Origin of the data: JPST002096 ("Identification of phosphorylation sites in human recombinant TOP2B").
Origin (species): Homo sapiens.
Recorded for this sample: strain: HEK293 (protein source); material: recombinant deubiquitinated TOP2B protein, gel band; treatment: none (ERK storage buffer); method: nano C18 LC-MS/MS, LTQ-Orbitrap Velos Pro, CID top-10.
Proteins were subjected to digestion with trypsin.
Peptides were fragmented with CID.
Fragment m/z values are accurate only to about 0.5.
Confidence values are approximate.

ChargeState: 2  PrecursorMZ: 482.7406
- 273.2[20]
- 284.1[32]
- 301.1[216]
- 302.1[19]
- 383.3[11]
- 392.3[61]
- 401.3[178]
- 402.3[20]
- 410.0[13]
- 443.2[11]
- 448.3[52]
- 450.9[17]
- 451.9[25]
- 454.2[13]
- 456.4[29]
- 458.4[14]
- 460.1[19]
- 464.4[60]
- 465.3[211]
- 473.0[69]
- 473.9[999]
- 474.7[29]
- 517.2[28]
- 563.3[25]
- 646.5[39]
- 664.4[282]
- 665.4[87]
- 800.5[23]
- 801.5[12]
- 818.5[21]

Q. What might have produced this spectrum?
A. YHTDTTVK
Confidence in the match: very high, 99%

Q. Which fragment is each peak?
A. y4 (448.3) | y5 (563.3) | y6 (664.4) | y7^2+ (401.3) | b2 (301.1) | b4 (517.2) | b7 (818.5) | y6-18 (646.5) | y7-18^2+ (392.3) | b2-17 (284.1) | b7-18 (800.5) | a2 (273.2) | p-18^2+ (473.9) | y6 isotope (665.4)